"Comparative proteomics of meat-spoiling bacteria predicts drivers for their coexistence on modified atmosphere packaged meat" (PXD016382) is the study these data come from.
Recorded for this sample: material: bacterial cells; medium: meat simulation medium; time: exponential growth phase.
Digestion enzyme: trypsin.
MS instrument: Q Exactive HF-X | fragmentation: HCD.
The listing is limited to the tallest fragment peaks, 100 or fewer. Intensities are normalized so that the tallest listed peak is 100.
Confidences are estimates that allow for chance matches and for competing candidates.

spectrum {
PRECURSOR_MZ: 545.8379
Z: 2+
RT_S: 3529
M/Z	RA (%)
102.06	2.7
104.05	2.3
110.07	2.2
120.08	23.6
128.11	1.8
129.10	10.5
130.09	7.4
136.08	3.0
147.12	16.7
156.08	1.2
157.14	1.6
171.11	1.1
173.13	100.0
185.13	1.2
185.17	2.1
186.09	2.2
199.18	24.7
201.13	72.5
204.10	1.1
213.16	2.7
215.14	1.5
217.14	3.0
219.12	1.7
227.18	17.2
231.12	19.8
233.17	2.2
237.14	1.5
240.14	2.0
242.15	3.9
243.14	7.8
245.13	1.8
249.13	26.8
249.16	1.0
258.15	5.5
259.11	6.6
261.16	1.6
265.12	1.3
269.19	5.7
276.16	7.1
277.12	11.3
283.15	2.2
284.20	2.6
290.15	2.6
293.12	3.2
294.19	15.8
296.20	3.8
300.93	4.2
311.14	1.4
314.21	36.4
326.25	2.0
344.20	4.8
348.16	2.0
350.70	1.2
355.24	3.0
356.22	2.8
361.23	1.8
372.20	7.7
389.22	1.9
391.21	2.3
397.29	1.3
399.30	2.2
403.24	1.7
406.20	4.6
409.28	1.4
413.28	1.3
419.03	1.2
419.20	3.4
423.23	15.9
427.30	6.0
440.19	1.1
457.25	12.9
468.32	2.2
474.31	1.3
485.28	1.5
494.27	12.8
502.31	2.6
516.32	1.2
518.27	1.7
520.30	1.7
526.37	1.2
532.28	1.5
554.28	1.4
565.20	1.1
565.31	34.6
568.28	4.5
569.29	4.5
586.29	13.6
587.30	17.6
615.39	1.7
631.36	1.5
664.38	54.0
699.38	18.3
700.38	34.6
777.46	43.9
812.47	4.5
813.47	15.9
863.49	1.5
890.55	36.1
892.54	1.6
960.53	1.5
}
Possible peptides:
1) SLLLVAAFEK [99%]
Molecular formula: C52H87N11O14; Calculated monoisotopic mass: 1089.6434 Da; Share of listed intensity explained: 70%; Observed mass: 1089.661 Da
Peak labels:
102.06 → imm E
120.08 → imm F
129.10 → y1-H2O
130.09 → y1-NH3
147.12 → y1
171.11 → VA internal
173.13 → a2
185.17 → LV-CO internal
199.18 → LL-CO internal
201.13 → b2
213.16 → LV internal
219.12 → AF internal
227.18 → LL internal
242.15 → VAA internal
249.13 → FE-CO internal
258.15 → y2-H2O
259.11 → FE-H2O internal
276.16 → y2
277.12 → FE internal
284.20 → LVA internal
290.15 → AAF internal
296.20 → b3-H2O
314.21 → b3
326.25 → LLV internal
348.16 → AFE internal
355.24 → LVAA internal
389.22 → VAAF internal
397.29 → LLVA internal
399.30 → a4
406.20 → y3-NH3
409.28 → b4-H2O
419.20 → AAFE internal
423.23 → y3
427.30 → b4
494.27 → y4
526.37 → b5
565.31 → y5
664.38 → y6
777.46 → y7
890.55 → y8